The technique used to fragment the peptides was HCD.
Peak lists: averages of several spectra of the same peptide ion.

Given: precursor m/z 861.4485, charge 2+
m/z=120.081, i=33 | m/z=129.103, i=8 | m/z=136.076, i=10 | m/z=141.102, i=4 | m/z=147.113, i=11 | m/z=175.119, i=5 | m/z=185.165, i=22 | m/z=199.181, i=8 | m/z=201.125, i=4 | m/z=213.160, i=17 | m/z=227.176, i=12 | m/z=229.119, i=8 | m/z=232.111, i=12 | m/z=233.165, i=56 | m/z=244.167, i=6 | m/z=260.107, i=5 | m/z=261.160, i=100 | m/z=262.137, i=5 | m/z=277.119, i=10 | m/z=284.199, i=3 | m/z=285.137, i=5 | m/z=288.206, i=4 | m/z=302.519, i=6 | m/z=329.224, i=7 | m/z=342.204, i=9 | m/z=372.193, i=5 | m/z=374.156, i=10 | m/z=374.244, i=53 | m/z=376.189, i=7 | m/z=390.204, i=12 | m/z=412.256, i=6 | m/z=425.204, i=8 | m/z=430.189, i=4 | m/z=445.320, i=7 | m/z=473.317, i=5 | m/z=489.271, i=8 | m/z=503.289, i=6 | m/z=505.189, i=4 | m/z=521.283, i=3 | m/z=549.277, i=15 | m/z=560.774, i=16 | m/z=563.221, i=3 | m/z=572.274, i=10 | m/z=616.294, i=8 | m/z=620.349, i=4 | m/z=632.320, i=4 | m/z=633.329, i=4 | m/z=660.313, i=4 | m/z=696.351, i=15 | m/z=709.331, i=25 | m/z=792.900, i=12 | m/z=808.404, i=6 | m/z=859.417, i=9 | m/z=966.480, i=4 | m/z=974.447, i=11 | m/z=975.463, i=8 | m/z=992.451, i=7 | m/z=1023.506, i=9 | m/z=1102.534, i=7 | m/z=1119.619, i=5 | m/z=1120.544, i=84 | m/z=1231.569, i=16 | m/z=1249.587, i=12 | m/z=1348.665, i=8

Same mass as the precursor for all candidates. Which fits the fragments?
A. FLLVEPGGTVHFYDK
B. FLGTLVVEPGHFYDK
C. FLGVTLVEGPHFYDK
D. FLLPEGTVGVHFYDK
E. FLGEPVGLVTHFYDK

Option: A; peptide: FLLVEPGGTVHFYDK.

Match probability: 0.99
Explained peaks: imm(F) = 120.081; y1-H2O = 129.103; imm(Y) = 136.076; y1 = 147.113; int(LV-CO) = 185.165; int(LL-CO) = 199.181; int(TV) = 201.125; int(LV) = 213.160; int(LL) = 227.176; int(VE) = 229.119; a2 = 233.165; b2 = 261.160; y2 = 262.137; int(HF) = 285.137; int(LVE) = 342.204; b3 = 374.244; y3 = 425.204; a4 = 445.320; b4 = 473.317; int(PGGTVH) = 549.277; y10++ = 560.774; int(HFYD) = 563.221; y4 = 572.274; y11-H2O++ = 616.294; y5 = 709.331; y6 = 808.404; y8 = 966.480; y9 = 1023.506; y10-H2O = 1102.534; y10 = 1120.544; y11-H2O = 1231.569; y11 = 1249.587; y12 = 1348.665